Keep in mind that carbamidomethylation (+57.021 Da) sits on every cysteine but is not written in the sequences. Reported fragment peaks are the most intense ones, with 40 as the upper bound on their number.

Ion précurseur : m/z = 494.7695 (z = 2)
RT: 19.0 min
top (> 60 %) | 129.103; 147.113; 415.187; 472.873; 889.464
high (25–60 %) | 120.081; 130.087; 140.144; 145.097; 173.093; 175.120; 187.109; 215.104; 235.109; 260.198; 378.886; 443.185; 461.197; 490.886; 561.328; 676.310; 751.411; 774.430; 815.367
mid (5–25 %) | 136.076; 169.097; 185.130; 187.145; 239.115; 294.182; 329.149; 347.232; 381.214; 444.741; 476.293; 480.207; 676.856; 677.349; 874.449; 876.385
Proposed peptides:
1. VDNVDVTVK (very high)
Monoisotopic mass: 987.5237 Da
Error: +0.8 ppm
Explained intensity: 32%
Bond coverage: 6 of 8
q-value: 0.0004
Order taken from the database: D5-V6, T7-V8
Peak labels: 147.113 (y1), 129.103 (y1-H2O), 889.464 (y8), 774.430 (y7), 130.087 (y1-NH3), 561.328 (y5), 215.104 (b2), 187.109 (a2), 329.149 (b3), 347.232 (y3)

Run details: The proteins had been digested by trypsin. Fragmentation by HCD; spectra measured on LTQ Orbitrap Elite.